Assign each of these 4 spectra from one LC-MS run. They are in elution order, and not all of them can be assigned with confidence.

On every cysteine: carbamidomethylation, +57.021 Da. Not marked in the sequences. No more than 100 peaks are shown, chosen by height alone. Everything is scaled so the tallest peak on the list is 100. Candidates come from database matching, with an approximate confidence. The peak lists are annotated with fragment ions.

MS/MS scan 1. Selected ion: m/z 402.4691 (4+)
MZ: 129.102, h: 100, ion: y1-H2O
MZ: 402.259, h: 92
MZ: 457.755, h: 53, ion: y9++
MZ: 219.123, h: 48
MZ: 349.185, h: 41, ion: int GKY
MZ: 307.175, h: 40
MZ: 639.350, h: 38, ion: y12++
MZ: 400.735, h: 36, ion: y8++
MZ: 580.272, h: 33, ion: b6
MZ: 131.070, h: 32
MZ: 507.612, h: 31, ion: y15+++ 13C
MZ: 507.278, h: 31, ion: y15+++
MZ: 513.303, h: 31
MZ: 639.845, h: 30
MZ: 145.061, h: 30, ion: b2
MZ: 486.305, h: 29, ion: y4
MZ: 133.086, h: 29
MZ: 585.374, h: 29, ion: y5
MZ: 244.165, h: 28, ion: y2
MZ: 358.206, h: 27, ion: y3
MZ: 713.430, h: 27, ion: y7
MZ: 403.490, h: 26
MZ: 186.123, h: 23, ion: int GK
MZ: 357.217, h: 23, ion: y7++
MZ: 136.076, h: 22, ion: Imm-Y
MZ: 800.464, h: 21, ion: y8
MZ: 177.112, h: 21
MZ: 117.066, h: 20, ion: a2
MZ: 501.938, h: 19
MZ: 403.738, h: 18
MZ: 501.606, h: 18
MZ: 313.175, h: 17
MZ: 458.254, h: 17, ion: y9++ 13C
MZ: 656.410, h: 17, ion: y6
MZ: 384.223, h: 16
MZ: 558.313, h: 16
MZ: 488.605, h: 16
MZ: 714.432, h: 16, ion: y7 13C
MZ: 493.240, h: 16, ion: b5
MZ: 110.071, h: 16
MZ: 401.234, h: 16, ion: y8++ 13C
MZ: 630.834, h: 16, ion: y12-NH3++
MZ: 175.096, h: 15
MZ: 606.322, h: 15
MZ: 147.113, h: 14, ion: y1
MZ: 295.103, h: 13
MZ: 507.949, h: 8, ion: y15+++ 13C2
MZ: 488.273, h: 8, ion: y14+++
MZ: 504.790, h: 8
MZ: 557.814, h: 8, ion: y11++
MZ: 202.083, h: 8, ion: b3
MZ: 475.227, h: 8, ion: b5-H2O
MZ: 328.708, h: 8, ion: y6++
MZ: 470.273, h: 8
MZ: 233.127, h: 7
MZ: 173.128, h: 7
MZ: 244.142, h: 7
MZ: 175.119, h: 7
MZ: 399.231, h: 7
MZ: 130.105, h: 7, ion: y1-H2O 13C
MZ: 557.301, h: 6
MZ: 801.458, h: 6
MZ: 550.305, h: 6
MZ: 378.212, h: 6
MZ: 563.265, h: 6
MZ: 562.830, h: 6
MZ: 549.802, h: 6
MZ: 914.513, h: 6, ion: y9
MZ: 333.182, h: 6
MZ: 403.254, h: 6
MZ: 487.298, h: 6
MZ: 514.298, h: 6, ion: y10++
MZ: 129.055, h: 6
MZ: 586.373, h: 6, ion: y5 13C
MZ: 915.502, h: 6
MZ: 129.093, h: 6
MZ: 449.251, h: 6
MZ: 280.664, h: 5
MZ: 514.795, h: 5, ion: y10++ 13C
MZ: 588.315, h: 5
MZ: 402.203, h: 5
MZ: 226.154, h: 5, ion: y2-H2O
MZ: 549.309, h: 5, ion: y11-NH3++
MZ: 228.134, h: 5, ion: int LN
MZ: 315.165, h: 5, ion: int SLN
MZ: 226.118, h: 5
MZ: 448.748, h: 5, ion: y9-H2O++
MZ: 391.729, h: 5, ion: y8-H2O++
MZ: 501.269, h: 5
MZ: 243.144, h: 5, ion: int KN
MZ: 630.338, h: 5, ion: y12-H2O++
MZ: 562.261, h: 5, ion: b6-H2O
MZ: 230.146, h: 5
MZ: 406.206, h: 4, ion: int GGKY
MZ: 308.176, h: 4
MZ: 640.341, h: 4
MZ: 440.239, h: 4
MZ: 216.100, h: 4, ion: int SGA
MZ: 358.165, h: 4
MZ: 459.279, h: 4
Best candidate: SGGKYSLNSGAVKNPK
Probability correct: 0.99
Mods: none | Chemical formula: C69H115N21O23 | Calculated mass: 1605.8475 Da | Mass error: -0.1 ppm | Backbone bonds with an ion: 15 of 15 | Protein's organism: Homo sapiens | Neutral mass: 1605.847 Da

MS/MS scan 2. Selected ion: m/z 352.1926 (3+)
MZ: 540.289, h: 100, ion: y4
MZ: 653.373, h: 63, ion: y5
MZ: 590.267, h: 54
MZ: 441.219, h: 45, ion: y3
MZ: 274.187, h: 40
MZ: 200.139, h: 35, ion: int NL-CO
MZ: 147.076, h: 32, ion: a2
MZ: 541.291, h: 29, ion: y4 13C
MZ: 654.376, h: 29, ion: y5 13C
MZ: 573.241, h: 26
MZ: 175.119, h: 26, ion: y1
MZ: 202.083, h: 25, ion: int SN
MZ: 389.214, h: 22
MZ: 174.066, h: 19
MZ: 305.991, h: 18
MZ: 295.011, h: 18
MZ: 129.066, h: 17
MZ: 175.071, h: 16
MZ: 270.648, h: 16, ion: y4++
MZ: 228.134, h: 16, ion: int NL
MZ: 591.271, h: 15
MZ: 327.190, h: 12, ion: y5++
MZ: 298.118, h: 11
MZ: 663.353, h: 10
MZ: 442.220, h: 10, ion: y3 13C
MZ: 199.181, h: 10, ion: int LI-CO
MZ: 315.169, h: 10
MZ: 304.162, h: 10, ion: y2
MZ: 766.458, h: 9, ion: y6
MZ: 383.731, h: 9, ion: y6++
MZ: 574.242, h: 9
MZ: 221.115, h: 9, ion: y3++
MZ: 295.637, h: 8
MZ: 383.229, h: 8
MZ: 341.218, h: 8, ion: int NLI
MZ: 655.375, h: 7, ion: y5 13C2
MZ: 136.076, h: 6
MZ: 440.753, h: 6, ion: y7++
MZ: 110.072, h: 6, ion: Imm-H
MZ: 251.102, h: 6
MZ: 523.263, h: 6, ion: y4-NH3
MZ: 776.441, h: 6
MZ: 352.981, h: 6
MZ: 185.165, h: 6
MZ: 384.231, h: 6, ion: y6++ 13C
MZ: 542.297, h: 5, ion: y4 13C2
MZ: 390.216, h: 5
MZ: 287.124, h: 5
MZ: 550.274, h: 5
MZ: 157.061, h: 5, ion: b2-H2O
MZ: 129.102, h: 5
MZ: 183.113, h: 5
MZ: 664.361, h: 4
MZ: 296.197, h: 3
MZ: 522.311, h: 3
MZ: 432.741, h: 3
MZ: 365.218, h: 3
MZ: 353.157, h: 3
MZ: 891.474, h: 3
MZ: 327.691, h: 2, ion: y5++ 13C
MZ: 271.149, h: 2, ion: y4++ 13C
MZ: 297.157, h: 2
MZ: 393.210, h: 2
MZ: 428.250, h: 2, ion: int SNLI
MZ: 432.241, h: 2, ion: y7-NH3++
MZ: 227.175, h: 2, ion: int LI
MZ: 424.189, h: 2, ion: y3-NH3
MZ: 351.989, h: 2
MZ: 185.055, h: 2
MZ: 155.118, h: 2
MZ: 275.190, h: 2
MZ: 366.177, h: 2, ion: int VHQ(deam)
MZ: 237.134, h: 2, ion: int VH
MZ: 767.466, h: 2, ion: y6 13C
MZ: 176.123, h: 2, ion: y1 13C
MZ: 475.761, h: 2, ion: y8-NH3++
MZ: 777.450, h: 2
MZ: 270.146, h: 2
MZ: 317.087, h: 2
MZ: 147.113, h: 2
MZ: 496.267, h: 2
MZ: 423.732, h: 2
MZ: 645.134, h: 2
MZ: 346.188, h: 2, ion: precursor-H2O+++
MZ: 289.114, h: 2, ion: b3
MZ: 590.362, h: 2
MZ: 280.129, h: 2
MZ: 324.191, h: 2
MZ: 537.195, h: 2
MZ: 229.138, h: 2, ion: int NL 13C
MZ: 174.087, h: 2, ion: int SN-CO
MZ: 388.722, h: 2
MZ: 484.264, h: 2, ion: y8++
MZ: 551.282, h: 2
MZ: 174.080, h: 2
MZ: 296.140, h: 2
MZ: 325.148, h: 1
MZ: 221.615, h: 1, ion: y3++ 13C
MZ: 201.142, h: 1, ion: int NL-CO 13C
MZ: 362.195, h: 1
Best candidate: SSNLIVHQ(deam)R
Probability correct: 0.80
Also possible: SSNLLVHQ(deam)R [0.20]
The I/L forms fit the peaks equally well.
Neutral mass: 1053.556 Da

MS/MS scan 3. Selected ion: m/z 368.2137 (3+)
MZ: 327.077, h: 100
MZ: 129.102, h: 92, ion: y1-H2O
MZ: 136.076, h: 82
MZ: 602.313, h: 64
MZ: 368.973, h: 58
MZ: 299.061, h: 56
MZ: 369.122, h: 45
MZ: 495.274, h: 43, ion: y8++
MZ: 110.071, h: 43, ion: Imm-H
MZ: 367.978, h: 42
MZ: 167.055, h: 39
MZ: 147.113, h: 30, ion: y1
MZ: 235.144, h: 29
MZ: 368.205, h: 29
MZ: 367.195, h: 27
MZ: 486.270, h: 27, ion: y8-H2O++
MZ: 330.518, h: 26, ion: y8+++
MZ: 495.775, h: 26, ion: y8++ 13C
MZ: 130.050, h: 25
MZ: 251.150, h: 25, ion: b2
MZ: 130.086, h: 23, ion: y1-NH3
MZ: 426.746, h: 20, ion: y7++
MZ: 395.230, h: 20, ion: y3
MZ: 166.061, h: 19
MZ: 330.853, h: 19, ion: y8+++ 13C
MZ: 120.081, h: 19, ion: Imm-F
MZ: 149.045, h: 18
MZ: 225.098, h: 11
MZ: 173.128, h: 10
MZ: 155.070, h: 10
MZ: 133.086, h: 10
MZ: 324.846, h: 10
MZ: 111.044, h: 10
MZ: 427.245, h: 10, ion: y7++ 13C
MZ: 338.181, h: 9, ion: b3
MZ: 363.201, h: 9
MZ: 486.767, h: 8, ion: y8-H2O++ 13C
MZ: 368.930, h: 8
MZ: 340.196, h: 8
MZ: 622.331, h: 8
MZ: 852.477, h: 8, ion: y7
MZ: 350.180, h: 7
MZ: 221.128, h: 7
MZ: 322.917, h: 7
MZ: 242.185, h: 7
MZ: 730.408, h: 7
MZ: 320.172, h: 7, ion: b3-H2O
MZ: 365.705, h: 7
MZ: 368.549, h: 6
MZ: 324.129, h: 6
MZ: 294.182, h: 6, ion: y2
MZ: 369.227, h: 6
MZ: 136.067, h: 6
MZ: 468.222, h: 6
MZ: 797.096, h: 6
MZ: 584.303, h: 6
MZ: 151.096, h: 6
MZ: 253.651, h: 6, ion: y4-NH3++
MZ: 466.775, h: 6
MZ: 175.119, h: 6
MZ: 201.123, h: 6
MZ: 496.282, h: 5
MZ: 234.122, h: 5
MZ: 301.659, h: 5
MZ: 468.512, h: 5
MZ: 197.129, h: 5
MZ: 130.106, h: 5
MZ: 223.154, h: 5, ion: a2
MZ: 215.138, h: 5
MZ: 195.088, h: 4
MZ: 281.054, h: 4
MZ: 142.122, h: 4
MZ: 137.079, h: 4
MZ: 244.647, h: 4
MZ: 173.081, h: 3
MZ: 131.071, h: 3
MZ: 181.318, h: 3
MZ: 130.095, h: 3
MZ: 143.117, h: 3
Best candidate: IHSLEKTFK
Probability correct: 0.99
Mods: none | Chemical formula: C51H83N13O14 | Calculated mass: 1101.6182 Da | Mass error: +0.9 ppm | Backbone bonds with an ion: 6 of 8 | Protein's organism: Homo sapiens | Neutral mass: 1101.619 Da

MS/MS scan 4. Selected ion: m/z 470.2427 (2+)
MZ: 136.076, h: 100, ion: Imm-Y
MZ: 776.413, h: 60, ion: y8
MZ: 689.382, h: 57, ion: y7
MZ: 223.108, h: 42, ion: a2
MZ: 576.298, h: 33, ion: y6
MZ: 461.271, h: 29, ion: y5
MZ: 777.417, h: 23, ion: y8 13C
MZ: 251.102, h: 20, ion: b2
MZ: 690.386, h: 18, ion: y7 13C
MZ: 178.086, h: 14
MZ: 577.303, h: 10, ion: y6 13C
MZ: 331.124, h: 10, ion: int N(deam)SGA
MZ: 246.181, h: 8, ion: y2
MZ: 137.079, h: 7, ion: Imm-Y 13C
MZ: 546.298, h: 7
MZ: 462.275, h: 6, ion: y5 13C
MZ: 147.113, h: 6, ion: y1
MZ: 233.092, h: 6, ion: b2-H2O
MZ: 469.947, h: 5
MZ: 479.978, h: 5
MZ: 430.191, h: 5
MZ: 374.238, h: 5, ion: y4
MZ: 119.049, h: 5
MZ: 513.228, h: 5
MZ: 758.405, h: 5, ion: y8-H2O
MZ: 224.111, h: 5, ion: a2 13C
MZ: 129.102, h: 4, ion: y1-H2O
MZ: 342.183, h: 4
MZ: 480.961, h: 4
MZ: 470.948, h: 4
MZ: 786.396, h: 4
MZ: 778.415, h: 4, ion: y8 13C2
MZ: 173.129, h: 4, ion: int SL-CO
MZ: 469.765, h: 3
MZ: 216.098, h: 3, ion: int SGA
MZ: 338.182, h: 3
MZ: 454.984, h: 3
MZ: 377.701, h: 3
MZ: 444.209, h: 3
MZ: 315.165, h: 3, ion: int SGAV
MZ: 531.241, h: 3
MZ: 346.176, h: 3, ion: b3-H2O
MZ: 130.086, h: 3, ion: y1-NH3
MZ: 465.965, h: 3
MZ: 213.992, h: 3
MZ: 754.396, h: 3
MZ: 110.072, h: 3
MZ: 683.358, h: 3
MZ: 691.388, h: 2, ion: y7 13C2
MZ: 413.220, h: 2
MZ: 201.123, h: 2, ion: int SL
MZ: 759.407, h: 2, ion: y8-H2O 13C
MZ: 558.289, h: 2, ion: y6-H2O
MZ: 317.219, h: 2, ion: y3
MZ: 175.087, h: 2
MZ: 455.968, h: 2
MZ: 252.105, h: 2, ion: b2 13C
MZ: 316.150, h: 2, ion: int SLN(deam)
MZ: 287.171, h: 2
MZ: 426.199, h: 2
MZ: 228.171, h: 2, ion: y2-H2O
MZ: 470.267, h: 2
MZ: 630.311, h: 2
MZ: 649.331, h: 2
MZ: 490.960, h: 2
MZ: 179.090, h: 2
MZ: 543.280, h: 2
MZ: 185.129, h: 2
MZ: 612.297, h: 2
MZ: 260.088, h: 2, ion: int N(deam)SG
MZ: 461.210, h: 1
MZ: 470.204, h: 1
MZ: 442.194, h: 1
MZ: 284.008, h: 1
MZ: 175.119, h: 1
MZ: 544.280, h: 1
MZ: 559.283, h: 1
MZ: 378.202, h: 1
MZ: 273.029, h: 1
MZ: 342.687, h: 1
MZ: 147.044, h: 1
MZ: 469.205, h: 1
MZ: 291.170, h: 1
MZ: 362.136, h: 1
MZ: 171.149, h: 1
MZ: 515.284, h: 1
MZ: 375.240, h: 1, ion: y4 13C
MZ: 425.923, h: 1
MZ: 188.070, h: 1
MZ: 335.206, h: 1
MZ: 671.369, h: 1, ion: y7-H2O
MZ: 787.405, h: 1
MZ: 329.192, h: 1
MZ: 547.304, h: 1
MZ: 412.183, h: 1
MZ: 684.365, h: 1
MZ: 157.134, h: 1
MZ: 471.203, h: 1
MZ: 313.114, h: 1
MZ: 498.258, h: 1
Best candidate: YSLN(deam)SGAVK
Probability correct: 0.99
Mods: deamidation on N4 | Chemical formula: C41H66N10O15 | Calculated mass: 938.4709 Da | Mass error: -0.1 ppm | Backbone bonds with an ion: 8 of 8 | Protein's organism: Homo sapiens | Neutral mass: 938.471 Da

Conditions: This sample is of Homo sapiens origin. The proteins were cleaved with trypsin. Fragmentation: HCD.